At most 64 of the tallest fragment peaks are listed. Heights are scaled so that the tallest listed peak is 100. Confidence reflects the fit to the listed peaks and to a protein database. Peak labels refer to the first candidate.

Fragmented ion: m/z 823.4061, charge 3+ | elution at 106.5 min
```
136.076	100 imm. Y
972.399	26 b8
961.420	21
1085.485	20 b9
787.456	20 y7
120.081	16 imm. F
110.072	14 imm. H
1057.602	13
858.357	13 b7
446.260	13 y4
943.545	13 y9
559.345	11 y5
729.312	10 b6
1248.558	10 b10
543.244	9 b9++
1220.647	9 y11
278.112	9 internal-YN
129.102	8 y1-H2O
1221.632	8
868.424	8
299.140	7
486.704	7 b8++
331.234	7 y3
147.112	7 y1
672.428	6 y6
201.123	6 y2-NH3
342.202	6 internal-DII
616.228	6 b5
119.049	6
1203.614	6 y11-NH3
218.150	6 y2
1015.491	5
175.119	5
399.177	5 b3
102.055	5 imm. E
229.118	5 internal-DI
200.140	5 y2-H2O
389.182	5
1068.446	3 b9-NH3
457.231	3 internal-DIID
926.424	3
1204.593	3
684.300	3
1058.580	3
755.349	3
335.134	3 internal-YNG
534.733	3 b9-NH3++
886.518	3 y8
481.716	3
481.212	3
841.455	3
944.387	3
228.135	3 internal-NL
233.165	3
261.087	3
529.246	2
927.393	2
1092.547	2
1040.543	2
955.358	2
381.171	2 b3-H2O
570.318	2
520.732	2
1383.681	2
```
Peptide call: NFHGC[+57.0215]LENLYYNGVDIIDLAK
How sure: favoured, 70%
Not ruled out: NFHGC[+57.0215]IENLYYNGVN[+0.9840]IIDLAK - outside chance, 20%

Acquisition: Sample from Homo sapiens. Experimental condition: material: cerebrospinal fluid; method: label-free nanoLC-MS/MS, Q Exactive DDA Top12. Method used for fragmentation: HCD.